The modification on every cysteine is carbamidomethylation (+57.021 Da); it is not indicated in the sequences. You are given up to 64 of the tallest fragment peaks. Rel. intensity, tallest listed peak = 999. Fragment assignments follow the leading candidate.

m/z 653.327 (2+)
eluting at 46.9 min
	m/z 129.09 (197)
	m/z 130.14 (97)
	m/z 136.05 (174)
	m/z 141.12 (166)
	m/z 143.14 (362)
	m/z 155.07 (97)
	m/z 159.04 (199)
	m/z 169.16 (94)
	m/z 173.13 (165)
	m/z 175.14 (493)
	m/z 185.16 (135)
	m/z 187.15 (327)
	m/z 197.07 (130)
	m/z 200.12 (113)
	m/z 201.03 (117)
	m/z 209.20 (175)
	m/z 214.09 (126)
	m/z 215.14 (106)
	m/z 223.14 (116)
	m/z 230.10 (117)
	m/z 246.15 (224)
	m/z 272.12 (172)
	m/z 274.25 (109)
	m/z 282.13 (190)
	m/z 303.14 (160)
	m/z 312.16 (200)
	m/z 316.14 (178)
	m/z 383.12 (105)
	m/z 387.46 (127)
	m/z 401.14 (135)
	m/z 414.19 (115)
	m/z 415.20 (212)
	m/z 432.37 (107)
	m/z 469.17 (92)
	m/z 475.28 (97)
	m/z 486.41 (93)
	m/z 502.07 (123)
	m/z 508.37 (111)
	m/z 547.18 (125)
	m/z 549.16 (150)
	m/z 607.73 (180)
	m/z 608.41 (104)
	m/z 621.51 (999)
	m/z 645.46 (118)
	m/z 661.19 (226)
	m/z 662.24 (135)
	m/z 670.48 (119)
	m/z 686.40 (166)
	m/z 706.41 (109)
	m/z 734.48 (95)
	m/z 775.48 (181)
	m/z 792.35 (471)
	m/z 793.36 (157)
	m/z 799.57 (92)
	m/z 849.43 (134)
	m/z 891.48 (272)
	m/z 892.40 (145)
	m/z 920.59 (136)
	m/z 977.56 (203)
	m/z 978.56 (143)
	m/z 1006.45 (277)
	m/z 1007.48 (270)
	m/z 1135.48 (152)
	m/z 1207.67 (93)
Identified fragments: y1 +R = 175.14, y2 +A = 246.15, y5 +STD = 549.16, y7 +LL = 775.48, y9 +AM = 977.56, b3-NH3 = 312.16, b4-NH3 = 383.12, a2 = 230.10, y9+i = 978.56
Potential peptides:
#1 QEAAMLLSTDAR 90%
Chemical formula: C53H92N16O20S | Protein: Fatty acid synthase (MSMEI_4637, I7GCU8) | Protein positions: 3069-3080 | Protein's organism: Mycolicibacterium smegmatis | Observed mass: 1304.639 Da | Stretches of unproven order: Q1-A3, A4-M5, S8-D10

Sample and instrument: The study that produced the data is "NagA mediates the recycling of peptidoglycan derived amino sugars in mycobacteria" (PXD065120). Material from Mycolicibacterium smegmatis was analysed. Sample conditions: material: whole cells; medium: Middlebrook 7H9; time: mid-exponential phase (OD600 0.8); genotype: wild type. The proteins underwent trypsin digestion. The measurements were made on Orbitrap Fusion. Fragments were measured at unit resolution, so match them within 0.5 m/z.